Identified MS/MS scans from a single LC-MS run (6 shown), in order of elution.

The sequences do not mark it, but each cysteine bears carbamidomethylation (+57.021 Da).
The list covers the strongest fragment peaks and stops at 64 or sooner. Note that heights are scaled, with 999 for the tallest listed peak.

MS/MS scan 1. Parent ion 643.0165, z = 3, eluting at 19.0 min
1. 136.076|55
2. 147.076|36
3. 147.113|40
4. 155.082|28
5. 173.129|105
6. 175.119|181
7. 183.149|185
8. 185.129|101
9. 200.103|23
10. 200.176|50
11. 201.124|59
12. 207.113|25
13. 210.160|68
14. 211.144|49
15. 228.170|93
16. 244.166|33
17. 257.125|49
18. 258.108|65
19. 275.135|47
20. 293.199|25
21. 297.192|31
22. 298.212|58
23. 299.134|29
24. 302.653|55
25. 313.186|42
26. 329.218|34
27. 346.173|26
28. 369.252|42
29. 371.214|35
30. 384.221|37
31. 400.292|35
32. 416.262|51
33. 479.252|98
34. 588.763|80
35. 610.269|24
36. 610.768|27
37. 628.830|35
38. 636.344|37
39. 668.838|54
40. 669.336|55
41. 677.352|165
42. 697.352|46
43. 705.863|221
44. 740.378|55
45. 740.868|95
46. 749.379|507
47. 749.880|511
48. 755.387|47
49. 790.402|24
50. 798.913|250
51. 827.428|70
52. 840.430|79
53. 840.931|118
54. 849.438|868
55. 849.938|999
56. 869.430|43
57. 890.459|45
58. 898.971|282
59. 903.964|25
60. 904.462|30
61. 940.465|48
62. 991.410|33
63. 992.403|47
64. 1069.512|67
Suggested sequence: KVTVSGPGIEANGGNGVGRR isolated at M+2, 0.90
Molecular formula: C79H137N29O27
Intensity explained: 80%
Protein: Filamin (EmuJ_000859700, A0A068YFL8)
Location: 360-379
Peaks accounted for: 175.119 (y1), 479.252 (y10++), 628.830 (y13++), 677.352 (y14++), 705.863 (y15++), 749.379 (y16++), 798.913 (y17++), 849.438 (y18++), 898.971 (y19++), 228.170 (b2), 329.218 (b3), 371.214 (y3-NH3), 755.387 (y8-NH3), 869.430 (y9-NH3), 940.465 (y10-NH3), 1069.512 (y11-NH3), 668.838 (y14-NH3++), 697.352 (y15-NH3++), 740.378 (y16-H2O++), 740.868 (y16-NH3++), 790.402 (y17-NH3++), 840.430 (y18-H2O++), 840.931 (y18-NH3++), 890.459 (y19-NH3++), 210.160 (b2-H2O), 211.144 (b2-NH3), 200.176 (a2), 636.344 (precursor-H2O+++), 155.082 (internal-GP), 173.129 (internal-VT-CO), 201.124 (internal-VT), 299.134 (internal-SGPG), 669.336 (y14-NH3++ isotope), 749.880 (y16++ isotope), 849.938 (y18++ isotope)

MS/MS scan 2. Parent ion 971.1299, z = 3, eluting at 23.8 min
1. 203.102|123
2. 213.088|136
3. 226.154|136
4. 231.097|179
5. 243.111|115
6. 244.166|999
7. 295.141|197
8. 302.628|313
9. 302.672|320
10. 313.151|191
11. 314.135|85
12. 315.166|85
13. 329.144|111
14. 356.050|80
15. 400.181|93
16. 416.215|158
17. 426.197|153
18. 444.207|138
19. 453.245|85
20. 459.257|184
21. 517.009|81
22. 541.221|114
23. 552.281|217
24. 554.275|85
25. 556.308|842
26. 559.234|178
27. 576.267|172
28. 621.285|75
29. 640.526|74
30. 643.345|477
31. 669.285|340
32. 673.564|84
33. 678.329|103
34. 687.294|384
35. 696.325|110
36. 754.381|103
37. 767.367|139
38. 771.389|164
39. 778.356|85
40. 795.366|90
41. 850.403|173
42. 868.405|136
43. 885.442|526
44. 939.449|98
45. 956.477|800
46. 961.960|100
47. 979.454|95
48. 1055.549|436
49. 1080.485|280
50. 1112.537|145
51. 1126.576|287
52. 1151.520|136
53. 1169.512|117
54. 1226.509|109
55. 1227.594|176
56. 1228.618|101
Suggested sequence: TEGGVDQPPTGGAASGATETAVANQSPSQPK isolated at M+1, 0.90
Molecular formula: C119H192N36O49
Intensity explained: 69%
Peaks accounted for: 244.166 (y2), 459.257 (y4), 556.308 (y5), 643.345 (y6), 771.389 (y7), 885.442 (y8), 956.477 (y9), 1055.549 (y10), 1126.576 (y11), 1112.537 (y24++), 231.097 (b2), 444.207 (b5), 559.234 (b6), 687.294 (b7), 226.154 (y2-H2O), 754.381 (y7-NH3), 868.405 (y8-NH3), 939.449 (y9-NH3), 213.088 (b2-H2O), 426.197 (b5-H2O), 541.221 (b6-H2O), 669.285 (b7-H2O), 203.102 (a2), 416.215 (a5), 243.111 (internal-NQ), 295.141 (internal-QSP-H2O), 313.151 (internal-QSP), 329.144 (internal-GGVD), 400.181 (internal-GVDQ)

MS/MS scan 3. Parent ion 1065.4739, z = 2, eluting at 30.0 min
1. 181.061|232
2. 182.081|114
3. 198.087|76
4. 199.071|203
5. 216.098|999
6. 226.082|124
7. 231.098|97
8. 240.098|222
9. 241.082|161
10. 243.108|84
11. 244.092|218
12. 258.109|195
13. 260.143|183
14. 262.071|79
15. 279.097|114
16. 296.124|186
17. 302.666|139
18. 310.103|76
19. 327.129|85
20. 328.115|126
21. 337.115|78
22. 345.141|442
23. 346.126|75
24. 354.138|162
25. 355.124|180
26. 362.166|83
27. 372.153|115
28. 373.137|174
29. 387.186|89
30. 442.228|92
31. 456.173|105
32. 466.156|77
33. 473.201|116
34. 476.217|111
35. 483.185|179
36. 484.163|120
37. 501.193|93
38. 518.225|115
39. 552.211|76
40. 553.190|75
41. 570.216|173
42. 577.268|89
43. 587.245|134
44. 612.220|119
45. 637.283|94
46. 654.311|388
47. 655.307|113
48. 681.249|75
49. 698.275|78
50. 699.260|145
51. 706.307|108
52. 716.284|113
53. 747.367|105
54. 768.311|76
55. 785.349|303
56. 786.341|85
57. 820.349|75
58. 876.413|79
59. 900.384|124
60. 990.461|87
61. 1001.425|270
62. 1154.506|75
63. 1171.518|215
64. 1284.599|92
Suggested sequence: SQEQNEELGITDMKTENY isolated at M+1, 0.99
Molecular formula: C87H137N23O37S
Intensity explained: 70%
Protein: Zinc finger protein ZPR1 (EmuJ_001174200, A0A068XU65)
Location: 417-434
Peaks accounted for: 182.081 (y1), 296.124 (y2), 654.311 (y5), 785.349 (y6), 900.384 (y7), 1001.425 (y8), 216.098 (b2), 345.141 (b3), 473.201 (b4), 587.245 (b5), 716.284 (b6), 279.097 (y2-NH3), 637.283 (y5-NH3), 1154.506 (y10-NH3), 577.268 (y10-H2O++), 198.087 (b2-H2O), 199.071 (b2-NH3), 327.129 (b3-H2O), 328.115 (b3-NH3), 456.173 (b4-NH3), 570.216 (b5-NH3), 698.275 (b6-H2O), 699.260 (b6-NH3), 226.082 (internal-NE-H2O), 231.098 (internal-TE), 240.098 (internal-QE-H2O), 243.108 (internal-QN), 244.092 (internal-NE), 258.109 (internal-QE), 260.143 (internal-MK), 354.138 (internal-EQN-H2O), 355.124 (internal-NEE-H2O), 372.153 (internal-EQN), 373.137 (internal-NEE), 387.186 (internal-GITD), 476.217 (internal-TDMK), 501.193 (internal-EQNE)

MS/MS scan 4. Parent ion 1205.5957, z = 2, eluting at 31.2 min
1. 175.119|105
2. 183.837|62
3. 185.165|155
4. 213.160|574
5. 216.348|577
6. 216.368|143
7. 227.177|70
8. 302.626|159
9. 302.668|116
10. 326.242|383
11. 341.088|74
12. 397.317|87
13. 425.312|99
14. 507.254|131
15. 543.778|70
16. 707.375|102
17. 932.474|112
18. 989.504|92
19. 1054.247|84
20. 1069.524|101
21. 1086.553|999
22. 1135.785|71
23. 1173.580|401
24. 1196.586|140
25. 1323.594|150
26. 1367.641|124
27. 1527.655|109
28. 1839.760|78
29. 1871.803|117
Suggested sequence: VLLVLNDDCGHSPGPQSISSASR isolated at M+1, 0.99
Molecular formula: C100H165N31O36S
Intensity explained: 70%
Peaks accounted for: 175.119 (y1), 507.254 (y5), 707.375 (y7), 932.474 (y9), 989.504 (y10), 1086.553 (y11), 543.778 (y11++), 1173.580 (y12), 1367.641 (y14), 1871.803 (y18), 213.160 (b2), 326.242 (b3), 425.312 (b4), 1069.524 (y11-NH3), 185.165 (a2), 397.317 (a4), 1196.586 (precursor-NH3++), 227.177 (internal-LL)

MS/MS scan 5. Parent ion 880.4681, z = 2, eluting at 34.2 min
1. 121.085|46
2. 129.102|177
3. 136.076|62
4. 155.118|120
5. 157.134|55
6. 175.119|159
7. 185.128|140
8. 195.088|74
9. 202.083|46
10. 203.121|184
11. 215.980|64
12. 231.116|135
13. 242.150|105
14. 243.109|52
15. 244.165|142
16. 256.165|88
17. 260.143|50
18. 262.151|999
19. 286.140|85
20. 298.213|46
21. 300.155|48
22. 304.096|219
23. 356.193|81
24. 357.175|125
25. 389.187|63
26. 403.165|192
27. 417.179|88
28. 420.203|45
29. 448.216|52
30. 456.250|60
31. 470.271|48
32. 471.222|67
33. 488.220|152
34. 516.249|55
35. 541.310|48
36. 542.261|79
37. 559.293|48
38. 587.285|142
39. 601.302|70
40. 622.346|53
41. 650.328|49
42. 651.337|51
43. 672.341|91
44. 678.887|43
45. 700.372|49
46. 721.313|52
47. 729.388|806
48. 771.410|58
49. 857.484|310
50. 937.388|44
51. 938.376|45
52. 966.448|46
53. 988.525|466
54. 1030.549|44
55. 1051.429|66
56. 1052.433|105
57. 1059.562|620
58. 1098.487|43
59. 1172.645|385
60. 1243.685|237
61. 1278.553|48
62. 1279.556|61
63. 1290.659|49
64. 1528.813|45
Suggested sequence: VMGDLALAMKPAIADSR isolated at M+1, 0.99
Molecular formula: C75H131N21O23S2
Intensity explained: 72%
Protein: Microtubule associated protein 1A (EmuJ_000733000, A0A068Y5F7)
Location: 374-390
Peaks accounted for: 175.119 (y1), 262.151 (y2), 448.216 (y4), 729.388 (y7), 857.484 (y8), 988.525 (y9), 1059.562 (y10), 1172.645 (y11), 1243.685 (y12), 622.346 (y12++), 678.887 (y13++), 1528.813 (y15), 231.116 (b2), 403.165 (b4), 516.249 (b5), 587.285 (b6), 700.372 (b7), 771.410 (b8), 1030.549 (b10), 203.121 (a2), 260.143 (a3), 559.293 (a6), 157.134 (internal-LA-CO), 185.128 (internal-LA), 256.165 (internal-ALA), 286.140 (internal-GDL), 298.213 (internal-LAL), 300.155 (internal-DLA), 304.096 (internal-MGD), 357.175 (internal-GDLA), 417.179 (internal-MGDL)

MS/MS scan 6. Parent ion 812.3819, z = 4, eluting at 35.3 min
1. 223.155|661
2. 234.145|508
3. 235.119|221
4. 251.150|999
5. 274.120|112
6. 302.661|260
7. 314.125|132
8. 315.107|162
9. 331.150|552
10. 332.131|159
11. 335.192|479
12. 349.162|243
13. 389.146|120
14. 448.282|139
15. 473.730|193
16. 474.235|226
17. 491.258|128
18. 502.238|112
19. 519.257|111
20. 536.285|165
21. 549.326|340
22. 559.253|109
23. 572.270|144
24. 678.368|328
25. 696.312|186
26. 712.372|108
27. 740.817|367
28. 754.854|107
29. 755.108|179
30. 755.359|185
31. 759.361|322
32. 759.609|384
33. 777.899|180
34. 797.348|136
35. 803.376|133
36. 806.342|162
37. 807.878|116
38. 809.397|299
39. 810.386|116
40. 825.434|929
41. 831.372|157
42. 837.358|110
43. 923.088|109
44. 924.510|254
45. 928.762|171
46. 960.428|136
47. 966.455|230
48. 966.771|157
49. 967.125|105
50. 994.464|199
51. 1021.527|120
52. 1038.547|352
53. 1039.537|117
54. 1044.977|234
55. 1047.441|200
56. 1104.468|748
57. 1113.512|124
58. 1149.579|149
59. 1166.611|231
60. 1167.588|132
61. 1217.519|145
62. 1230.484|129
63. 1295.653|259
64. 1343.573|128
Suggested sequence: NPHLGIDCLHTGTCDMKEQNVFETLTSK isolated at M+1, 0.99
Molecular formula: C136H217N39O47S3
Intensity explained: 66%
Protein: T-complex protein 1 subunit epsilon (EmuJ_000717700, A0A068Y534)
Location: 489-516
Peaks accounted for: 234.145 (y2), 335.192 (y3), 448.282 (y4), 549.326 (y5), 678.368 (y6), 825.434 (y7), 924.510 (y8), 1038.547 (y9), 1166.611 (y10), 1295.653 (y11), 712.372 (y12++), 777.899 (y13++), 994.464 (y17++), 1044.977 (y18++), 1113.512 (y19++), 928.762 (y24+++), 966.455 (y25+++), 759.361 (y26++++), 349.162 (b3), 1104.468 (b19++), 1021.527 (y9-NH3), 1149.579 (y10-NH3), 331.150 (b3-H2O), 332.131 (b3-NH3), 502.238 (b5-NH3), 837.358 (b15-H2O++), 807.878 (precursor-NH3++++), 223.155 (internal-HL-CO), 235.119 (internal-PH), 251.150 (internal-HL), 274.120 (internal-CL), 759.609 (y26++++ isotope)

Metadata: The sample originates from Echinococcus multilocularis. Conditions of this sample: material: metacestode vesicle tissue; method: nanoLC C18, Q Exactive, data-dependent label-free. Protease: trypsin. Acquired with HCD fragmentation.